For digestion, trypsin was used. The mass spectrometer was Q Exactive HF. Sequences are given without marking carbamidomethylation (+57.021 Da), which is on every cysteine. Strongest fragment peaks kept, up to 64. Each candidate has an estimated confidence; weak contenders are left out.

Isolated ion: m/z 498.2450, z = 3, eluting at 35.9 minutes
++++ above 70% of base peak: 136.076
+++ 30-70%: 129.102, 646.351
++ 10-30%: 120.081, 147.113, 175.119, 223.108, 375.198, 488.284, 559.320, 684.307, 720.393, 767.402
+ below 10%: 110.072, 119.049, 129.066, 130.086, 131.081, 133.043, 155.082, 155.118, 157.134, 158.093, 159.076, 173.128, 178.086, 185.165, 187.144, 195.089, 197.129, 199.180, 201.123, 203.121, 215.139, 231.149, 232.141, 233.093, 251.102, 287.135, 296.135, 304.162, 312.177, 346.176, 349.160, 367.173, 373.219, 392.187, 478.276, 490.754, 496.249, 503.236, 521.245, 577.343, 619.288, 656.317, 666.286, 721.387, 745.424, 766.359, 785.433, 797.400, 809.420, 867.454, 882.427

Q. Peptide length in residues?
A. Residues: 14.

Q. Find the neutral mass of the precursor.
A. 1491.713 Da, obtained as 3 × (m/z − 1.00728).

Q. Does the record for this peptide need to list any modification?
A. No, none to report.

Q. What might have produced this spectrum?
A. GHTAPGYYSALAER, near certain, 99%

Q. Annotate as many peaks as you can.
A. 136.076 is Y immonium | 646.351 is y6 | 175.119 is y1 | 488.284 is y4 | 559.320 is y5 | 223.108 is int(YS-CO) | 375.198 is y3 | 684.307 is b7 | 521.245 is b6 | 131.081 is int(SA-CO) | 110.072 is H immonium | 251.102 is int(YS) | 195.089 is b2 | 159.076 is int(SA) | 809.420 is y7 | 656.317 is a7 | 349.160 is b4-H2O | 233.093 is int(YS-H2O) | 367.173 is b4 | 296.135 is b3 | 155.082 is int(PG) | 503.236 is b6-H2O | 158.093 is y1-NH3 | 304.162 is y2 | 287.135 is y2-NH3

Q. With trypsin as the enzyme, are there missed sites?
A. The peptide contains none.

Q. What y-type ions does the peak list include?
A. y1, y2, y3, y4, y5, y6 and y7.

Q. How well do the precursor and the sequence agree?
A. Calculated m/z: 498.2442; error: +1.7 ppm.

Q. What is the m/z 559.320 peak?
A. That peak, m/z 559.320, is y5: the last 5 residues (ALAER), charge 1+.